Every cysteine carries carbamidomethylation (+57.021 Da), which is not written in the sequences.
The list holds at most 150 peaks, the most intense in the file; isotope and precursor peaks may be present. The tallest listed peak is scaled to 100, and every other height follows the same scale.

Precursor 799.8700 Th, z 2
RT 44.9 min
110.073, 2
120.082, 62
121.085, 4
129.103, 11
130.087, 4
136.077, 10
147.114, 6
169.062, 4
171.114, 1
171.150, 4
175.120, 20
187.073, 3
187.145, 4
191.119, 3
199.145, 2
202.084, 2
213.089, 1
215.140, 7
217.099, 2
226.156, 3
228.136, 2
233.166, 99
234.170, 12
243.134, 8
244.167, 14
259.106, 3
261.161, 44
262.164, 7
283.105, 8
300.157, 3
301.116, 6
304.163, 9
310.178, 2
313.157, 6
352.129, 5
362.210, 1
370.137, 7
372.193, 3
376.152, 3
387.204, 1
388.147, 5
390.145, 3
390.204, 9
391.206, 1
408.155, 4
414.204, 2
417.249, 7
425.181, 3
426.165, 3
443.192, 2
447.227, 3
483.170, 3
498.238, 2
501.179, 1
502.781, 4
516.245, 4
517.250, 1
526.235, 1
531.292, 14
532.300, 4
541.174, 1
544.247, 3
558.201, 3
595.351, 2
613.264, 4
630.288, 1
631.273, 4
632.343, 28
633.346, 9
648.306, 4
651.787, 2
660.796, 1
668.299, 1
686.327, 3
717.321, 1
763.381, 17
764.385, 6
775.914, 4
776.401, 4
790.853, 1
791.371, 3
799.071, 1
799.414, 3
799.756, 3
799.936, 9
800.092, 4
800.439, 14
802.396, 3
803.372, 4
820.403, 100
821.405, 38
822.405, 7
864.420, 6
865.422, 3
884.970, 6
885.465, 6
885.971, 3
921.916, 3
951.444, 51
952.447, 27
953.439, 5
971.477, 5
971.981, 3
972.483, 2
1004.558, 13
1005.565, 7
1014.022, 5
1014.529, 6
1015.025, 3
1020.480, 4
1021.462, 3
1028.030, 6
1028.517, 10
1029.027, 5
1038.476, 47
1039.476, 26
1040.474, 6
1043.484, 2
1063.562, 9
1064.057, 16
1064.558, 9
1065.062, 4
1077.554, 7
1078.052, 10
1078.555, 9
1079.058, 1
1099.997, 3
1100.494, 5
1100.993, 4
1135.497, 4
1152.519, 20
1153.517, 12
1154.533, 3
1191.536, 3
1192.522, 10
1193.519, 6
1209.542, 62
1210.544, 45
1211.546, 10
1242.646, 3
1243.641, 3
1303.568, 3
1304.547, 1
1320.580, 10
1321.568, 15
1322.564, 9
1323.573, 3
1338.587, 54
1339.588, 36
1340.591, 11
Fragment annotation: 175.120 y1, 304.163 y2, 417.249 y3, 531.292 y4, 632.343 y5, 763.381 y6, 820.403 y7, 951.444 y8, 1038.476 y9, 1152.519 y10, 1209.542 y11, 1338.587 y12, 261.161 b2, 390.204 b3, 447.227 b4, 648.306 b6, 802.396 y7-H2O, 803.372 y7-NH3, 1135.497 y10-NH3, 1191.536 y11-H2O, 1192.522 y11-NH3, 1320.580 y12-H2O, 1321.568 y12-NH3, 660.796 y12-H2O^2, 372.193 b3-H2O, 544.247 b5-NH3, 630.288 b6-H2O, 631.273 b6-NH3, 233.166 a2, 362.210 a3, 169.062 int EG-H2O, 187.073 int EG, 202.084 int NS, 215.140 int LE-CO, 228.136 int NL, 243.134 int LE, 259.106 int GNS, 283.105 int EGN-H2O, 300.157 int LEG, 301.116 int EGN, 388.147 int EGNS, 390.145 int GNSM, 414.204 int LEGN, 120.082 immonium F, 121.085 immonium F iso1, 234.170 a2 iso1, 262.164 b2 iso1, 391.206 b3 iso1, 532.300 y4 iso1, 633.346 y5 iso1, 764.385 y6 iso1, 821.405 y7 iso1, 822.405 y7 iso2, 952.447 y8 iso1, 1039.476 y9 iso1, 1040.474 y9 iso2, 1153.517 y10 iso1, 1193.519 y11-NH3 iso1, 1210.544 y11 iso1, 1211.546 y11 iso2, 1322.564 y12-NH3 iso1, 1323.573 y12-NH3 iso2, 1339.588 y12 iso1, 1340.591 y12 iso2
Assignment: FLEGNSMGMTNLER (confidence 99%)
PTMs: none; Molecular formula: C66H107N19O23S2; Share of listed intensity explained: 73%; Bonds covered: 12 of 13; Protein match: Phosphoinositide 3-kinase adapter protein 1 (PIK3AP1, Q6ZUJ8); Observed mass: 1597.725 Da

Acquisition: The sample material stems from Homo sapiens. The proteins had been digested by trypsin. Fragmented by HCD.